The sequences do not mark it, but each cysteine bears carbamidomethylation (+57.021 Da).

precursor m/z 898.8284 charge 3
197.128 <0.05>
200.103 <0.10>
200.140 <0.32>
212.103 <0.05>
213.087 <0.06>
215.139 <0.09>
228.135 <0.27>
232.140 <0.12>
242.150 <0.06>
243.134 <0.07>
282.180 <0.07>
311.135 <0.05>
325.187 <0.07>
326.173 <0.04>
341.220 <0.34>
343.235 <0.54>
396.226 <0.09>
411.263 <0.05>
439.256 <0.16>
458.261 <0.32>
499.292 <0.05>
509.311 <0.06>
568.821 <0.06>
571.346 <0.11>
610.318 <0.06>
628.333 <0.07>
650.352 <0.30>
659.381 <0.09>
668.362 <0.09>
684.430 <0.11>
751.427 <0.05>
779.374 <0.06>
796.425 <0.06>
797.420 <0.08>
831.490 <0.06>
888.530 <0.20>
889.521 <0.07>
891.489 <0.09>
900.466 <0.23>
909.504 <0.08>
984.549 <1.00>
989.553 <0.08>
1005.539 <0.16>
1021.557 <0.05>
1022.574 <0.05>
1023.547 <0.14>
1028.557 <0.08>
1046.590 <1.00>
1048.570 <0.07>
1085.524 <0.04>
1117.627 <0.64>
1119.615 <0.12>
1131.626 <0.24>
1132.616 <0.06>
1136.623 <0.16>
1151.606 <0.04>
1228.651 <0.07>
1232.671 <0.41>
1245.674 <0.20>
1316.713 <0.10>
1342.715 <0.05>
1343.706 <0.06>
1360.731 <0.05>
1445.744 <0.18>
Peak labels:
343.235	y3
458.261	y4
571.346	y5
684.430	y6
831.490	y7
888.530	y8
989.553	y9
1046.590	y10
1117.627	y11
1245.674	y12
1316.713	y13
1445.744	y14
228.135	b2
341.220	b3
499.292	b5
628.333	b6
796.425	b8
909.504	b9
1023.547	b10
1136.623	b11
1228.651	y12-17
650.352	y13-17^2
610.318	b6-18
891.489	b9-18
1005.539	b10-18
1119.615	b11-17
1232.671	b12-17
1360.731	b13-18
200.140	a2
197.128	int(PV)
200.103	int(AQ)
213.087	int(DP)
215.139	int(LE-28)
243.134	int(LE)
282.180	int(PAL)
326.173	int(IDP)
396.226	int(PALN)
439.256	int(IIDP)
509.311	int(PALNL)
Rank 1: NLLGTEPALNLLEAQAGTGFIIDPVK
Reliability: 0.99
Modified residues: none
Calculated mass: 2693.4640 Da
Precursor mass error: -0.2 ppm
Bonds covered: 20 of 25
Source protein: Plectin (pleca, A0A8M9P1W1)
Protein's organism: Danio rerio
Observed mass: 2693.463 Da

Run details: Sample origin: Danio rerio. Enzymatic digestion was performed using trypsin. Acquired on Q Exactive HF. The peak lists were processed by MaxQuant, which moves fragments of known charge to their 1+ m/z.